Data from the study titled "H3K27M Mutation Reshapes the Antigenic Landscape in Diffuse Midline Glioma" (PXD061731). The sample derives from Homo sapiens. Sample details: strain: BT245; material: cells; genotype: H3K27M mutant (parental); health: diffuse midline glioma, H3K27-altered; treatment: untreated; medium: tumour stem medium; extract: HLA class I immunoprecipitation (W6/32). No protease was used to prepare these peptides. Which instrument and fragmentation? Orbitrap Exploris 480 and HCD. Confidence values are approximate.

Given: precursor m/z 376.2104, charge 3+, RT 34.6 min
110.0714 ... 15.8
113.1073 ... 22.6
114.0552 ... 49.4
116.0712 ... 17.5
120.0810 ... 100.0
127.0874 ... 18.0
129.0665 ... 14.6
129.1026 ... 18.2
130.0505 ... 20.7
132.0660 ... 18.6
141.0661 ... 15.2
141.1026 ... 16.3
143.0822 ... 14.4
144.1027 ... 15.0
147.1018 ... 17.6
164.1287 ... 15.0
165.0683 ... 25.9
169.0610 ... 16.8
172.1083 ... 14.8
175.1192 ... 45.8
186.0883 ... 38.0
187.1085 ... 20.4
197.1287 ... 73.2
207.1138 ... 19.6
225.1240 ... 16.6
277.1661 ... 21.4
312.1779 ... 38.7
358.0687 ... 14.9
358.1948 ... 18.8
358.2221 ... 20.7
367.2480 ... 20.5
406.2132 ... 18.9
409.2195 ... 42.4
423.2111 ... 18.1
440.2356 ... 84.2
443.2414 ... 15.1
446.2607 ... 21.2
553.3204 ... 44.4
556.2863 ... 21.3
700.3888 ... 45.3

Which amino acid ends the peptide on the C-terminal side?
Arginine, symbol R.

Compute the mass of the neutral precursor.
That works out to 1125.609 Da: (m/z − 1.00728) × 3.

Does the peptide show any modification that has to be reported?
Negative.

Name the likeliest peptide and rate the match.
QLGQFLQHR
ID confidence: 0.99
Lower-ranked matches: -

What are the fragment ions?
- 175.1192: y1
- 312.1779: y2
- 440.2356: y3
- 553.3204: y4
- 277.1661: y4^2
- 700.3888: y5
- 443.2414: y7^2
- 423.2111: y3-17
- 406.2132: y6-17^2
- 225.1240: b2-17
- 409.2195: b4-18
- 556.2863: b5-18
- 186.0883: internal GQ
- 110.0714: imm. H
- 120.0810: imm. F

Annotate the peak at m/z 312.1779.
What appears at m/z 312.1779 is y2, namely the last 2 residues (HR), charge 1+.

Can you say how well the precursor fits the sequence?
Calc. m/z 376.2087, error +4.5 ppm.

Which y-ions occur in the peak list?
y1, y2, y3, y4, y5 and y7.